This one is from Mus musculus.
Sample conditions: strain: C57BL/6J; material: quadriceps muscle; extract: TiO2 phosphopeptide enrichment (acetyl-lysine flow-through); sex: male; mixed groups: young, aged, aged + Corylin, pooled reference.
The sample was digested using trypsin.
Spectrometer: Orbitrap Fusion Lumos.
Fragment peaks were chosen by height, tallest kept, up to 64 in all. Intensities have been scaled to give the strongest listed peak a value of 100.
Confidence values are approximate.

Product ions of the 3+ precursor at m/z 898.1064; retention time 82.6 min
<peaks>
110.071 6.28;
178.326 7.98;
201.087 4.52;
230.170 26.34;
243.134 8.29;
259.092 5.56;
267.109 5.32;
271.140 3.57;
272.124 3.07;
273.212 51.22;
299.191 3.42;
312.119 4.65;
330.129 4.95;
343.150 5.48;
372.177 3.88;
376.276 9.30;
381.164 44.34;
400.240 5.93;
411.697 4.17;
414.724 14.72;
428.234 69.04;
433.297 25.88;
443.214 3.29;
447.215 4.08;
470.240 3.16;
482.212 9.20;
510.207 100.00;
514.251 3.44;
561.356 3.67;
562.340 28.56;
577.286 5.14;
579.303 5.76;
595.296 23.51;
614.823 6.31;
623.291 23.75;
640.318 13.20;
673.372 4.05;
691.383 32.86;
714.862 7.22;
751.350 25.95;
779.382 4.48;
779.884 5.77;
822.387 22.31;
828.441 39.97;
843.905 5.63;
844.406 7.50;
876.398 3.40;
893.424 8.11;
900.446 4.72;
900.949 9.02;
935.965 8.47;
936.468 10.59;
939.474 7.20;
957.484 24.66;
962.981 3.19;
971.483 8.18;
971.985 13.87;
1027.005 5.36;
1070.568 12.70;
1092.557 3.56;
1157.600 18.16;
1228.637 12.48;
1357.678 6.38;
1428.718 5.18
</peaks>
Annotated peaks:
376.28: y(1) +K[TMT6plex]
433.30: y(2) +G
562.34: y(3) +E
691.38: y(4) +E
828.44: y(5) +H
414.72: y(5)++
957.48: y(6) +E
1070.57: y(7) +L
1157.60: y(8) +S
579.30: y(8)++
1228.64: y(9) +A
614.82: y(9)++
1357.68: y(10) +E
1428.72: y(11) +A
714.86: y(11)++
779.38: y(12)++ +E
843.91: y(13)++ +E
900.45: y(14)++ +L
935.97: y(15)++ +A
971.48: y(16)++ +A
381.16: b(1) +[TMT6plex]-C[Trioxidation]
510.21: b(2) +E
623.29: b(3) +L
751.35: b(4) +Q
822.39: b(5) +A
893.42: b(6) +A
673.37: y(4)-H2O
939.47: y(6)-H2O
470.24: y(6)-H2O++
1027.01: y(17)-NH3++
876.40: b(6)-NH3
482.21: a(2)
595.30: a(3)
201.09: int. EA
243.13: int. EL
259.09: int. EE
267.11: int. EH
271.14: int. QAA
272.12: int. AEA
312.12: int. EEA-H2O
330.13: int. EEA
372.18: int. LEE
443.21: int. ALEE
110.07: imm. H
230.17: intact tag
779.88: y(12)++ M+1
844.41: y(13)++ M+1
900.95: y(14)++ M+1
936.47: y(15)++ M+1
971.99: y(16)++ M+1
Best hit: [TMT6plex]-C[Trioxidation]ELQAALEEAEASLEHEEGK[TMT6plex] (tentative) or [TMT6plex]-C[Trioxidation]EIQAALEEAEASLEHEEGK[TMT6plex] (tentative)
These differ only by I and L, which have the same mass.
Observed mass: 2691.297 Da